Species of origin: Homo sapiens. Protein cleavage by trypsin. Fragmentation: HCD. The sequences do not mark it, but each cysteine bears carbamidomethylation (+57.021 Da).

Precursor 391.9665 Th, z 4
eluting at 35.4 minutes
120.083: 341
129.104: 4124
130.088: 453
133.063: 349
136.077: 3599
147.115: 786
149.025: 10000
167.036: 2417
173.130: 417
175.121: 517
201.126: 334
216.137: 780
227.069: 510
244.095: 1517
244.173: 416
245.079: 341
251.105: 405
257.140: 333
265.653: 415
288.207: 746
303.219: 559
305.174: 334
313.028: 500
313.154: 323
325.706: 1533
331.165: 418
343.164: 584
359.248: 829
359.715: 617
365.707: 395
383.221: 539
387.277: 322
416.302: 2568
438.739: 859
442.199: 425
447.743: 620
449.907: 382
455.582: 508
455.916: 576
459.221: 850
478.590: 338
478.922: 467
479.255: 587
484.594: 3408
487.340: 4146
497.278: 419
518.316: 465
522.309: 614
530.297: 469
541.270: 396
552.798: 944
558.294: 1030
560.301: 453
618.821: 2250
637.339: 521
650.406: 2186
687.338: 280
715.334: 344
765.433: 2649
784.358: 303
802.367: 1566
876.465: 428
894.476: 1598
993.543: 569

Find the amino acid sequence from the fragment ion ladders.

The precursor at m/z 391.9665 with charge 4+ has a neutral mass of 1563.837 Da.

y ladder (C-terminus first), start = water + proton (19.018):
y1 147.115: +128.097 = K
y2 303.219: +156.104 = R
y3 416.302: +113.083 = L/I
y4 487.340: +71.038 = A
y5 650.406: +163.066 = Y
y6 765.433: +115.027 = D
y7 894.476: +129.043 = E
y8 993.543: +99.067 = V
Final y -> MH+: 571.30 = a gap that this step does not resolve

The steps fix [571.30 Da]VEDYALRK, where a mass stands for residues that they leave open. L stands for leucine or isoleucine, which have the same mass.

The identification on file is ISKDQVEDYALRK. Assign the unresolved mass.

571.30 Da is ISKDQ, whose residues add up to 571.297.
Peptide mass: 1563.826 Da (calculated).

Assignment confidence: 99%
Ions assigned: 129.104 y1-H2O, 130.088 y1-NH3, 136.077 imm Y, 147.115 y1, 173.130 a2, 201.126 b2, 216.137 int SK, 227.069 int ED-H2O, 244.095 int DQ, 244.173 y4^2, 245.079 int ED, 303.219 y2, 313.154 int SKD-H2O, 325.706 y5^2, 331.165 int SKD, 343.164 int DQV, 383.221 y6^2, 416.302 y3, 438.739 y7-H2O^2, 447.743 y7^2, 455.582 y11^3, 455.916 y11^3+i, 459.221 int SKDQ, 484.594 y12^3, 487.340 y4, 497.278 y8^2, 552.798 y9-NH3^2, 618.821 y10^2, 650.406 y5, 765.433 y6, 876.465 y7-H2O, 894.476 y7, 993.543 y8